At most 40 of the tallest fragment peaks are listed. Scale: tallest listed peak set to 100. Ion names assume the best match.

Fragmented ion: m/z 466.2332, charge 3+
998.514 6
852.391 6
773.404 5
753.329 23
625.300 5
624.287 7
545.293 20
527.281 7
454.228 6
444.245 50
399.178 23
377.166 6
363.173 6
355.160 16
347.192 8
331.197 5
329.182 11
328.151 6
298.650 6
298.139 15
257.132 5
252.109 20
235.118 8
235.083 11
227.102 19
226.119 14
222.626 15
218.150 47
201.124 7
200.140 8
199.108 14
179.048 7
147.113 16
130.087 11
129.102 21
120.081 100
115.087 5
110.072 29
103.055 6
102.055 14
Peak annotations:
147.113 y1 +K
218.150 y2 +A
347.192 y3 +E
444.245 y4 +P
222.626 y4++
545.293 y5 +T
773.404 y7 +EV
998.514 y9 +PQ
399.178 b3 +FNH
624.287 b5 +PQ
753.329 b6 +E
377.166 b6++
852.391 b7 +V
129.102 y1-H2O
130.087 y1-NH3
200.140 y2-H2O
201.124 y2-NH3
329.182 y3-H2O
527.281 y5-H2O
199.108 internal TP
226.119 internal PQ
227.102 internal PE
235.118 internal HP
252.109 internal NH
298.139 internal PEA
328.151 internal TPE
355.160 internal PQE
454.228 internal PQEV
102.055 imm E
110.072 imm H
120.081 imm F
Candidates, best first:
1. FNHPQEVTPEAK (confidence 99%)
Modified residues: none
Elemental formula: C62H93N17O20
Calculated mass: 1395.6783 Da
Precursor mass error: -0.4 ppm
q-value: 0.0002
Stretches of unproven order: F1-H3, P4-Q5

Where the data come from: The peptides result from digestion with trypsin. Spectra were recorded on Q Exactive HF using HCD fragmentation.